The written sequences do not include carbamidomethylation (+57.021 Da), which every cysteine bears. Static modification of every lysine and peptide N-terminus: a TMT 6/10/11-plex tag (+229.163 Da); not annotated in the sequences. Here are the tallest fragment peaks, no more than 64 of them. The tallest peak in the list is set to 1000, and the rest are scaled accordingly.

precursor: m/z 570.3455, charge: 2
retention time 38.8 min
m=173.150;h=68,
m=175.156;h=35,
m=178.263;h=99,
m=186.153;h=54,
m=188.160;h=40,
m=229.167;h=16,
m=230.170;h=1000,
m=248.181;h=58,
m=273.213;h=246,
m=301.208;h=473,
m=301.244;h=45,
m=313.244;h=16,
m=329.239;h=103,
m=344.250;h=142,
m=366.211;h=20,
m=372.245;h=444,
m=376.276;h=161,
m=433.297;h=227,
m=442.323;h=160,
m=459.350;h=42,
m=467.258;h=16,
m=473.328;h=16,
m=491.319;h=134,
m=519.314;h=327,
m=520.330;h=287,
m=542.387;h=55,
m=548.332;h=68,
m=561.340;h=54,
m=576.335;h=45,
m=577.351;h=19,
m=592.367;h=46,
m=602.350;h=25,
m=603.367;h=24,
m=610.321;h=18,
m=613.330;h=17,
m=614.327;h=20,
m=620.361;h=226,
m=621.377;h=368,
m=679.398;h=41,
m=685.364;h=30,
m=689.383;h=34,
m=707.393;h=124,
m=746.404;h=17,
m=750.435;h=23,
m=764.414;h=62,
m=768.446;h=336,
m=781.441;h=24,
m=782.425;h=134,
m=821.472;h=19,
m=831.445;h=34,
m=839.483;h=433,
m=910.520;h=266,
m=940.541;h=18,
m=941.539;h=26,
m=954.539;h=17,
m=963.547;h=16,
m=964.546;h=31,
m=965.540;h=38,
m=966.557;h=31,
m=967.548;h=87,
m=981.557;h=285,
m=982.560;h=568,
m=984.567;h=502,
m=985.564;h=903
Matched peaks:
376.276: y1 +K
433.297: y2 +G
520.330: y3 +S
621.377: y4 +T
768.446: y5 +F
839.483: y6 +A
301.208: b1 +A
372.245: b2 +A
519.314: b3 +F
620.361: b4 +T
707.393: b5 +S
764.414: b6 +G
603.367: y4-H2O
750.435: y5-H2O
821.472: y6-H2O
602.350: b4-H2O
689.383: b5-H2O
746.404: b6-H2O
273.213: a1
344.250: a2
491.319: a3
592.367: a4
679.398: a5
561.340: precursor-H2O++
230.170: whole tag
Call: AAFTSGK (almost certain)
Elemental formula: C46[13C]8H88N10[15N]2O14
Calculated monoisotopic mass: 1138.6752 Da
Error: +1.1 ppm
Share of listed intensity explained: 57%
Bond coverage: 6 of 6
Order not fixed by the main ion series: none

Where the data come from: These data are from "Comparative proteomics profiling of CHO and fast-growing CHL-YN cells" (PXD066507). The sample derives from Cricetulus griseus. Recorded for this sample: tmt channels: CHO-K1-IgG cells, CHL-YN-IgG cells, lung tissue (triplicates); fraction: 24. Digestion protease: trypsin. Fragment spectra were generated by HCD and measured on Orbitrap Fusion Lumos.